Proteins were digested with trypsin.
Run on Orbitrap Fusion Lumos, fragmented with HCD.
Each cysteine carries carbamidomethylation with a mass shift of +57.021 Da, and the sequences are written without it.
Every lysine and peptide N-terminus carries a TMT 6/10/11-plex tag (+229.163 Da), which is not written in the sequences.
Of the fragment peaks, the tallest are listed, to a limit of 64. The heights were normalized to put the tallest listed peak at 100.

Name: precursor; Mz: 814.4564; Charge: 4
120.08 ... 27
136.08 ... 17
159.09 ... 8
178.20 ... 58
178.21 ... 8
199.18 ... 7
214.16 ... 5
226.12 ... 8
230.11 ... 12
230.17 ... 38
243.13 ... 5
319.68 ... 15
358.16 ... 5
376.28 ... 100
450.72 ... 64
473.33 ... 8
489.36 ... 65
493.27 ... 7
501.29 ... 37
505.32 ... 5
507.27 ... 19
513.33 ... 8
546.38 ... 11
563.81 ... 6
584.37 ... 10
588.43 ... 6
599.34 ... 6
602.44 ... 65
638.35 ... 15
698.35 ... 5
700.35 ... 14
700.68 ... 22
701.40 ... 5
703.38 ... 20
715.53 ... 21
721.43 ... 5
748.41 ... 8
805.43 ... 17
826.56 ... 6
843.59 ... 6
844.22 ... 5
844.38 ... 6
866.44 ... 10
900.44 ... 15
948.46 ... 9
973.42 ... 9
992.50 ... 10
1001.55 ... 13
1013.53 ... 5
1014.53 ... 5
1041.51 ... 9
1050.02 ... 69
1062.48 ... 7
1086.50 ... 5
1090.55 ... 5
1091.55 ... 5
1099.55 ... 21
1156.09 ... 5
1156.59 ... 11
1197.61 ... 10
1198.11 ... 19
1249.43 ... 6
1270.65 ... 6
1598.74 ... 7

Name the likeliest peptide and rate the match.
  GVDHFDIIENLTREDDVLTQIILK 99%

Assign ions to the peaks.
y1 376.28, y2 489.36, y3 602.44, y4 715.53, y5 843.59, b3 501.29, b4 638.35, b4++ 319.68, b6 900.44, b6++ 450.72, b7 1013.53, b7++ 507.27, b8++ 563.81, b15++ 992.50, b16++ 1050.02, b16+++ 700.35, b17++ 1099.55, b18++ 1156.09, b20++ 1270.65, y5-NH3 826.56, b16-NH3++ 1041.51, b17-H2O++ 1090.55, b19-H2O++ 1197.61, b19-NH3++ 1198.11, internal TQ 230.11, internal IE 243.13, Imm-F 120.08, intact tag 230.17, b16+++ isotope 700.68, b7 isotope 1014.53, b18++ isotope 1156.59

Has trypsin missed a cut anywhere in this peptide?
The sequence shows 1: after R13.

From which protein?
Kynurenine formamidase (Afmid, Q8K4H1), residues 276 to 299.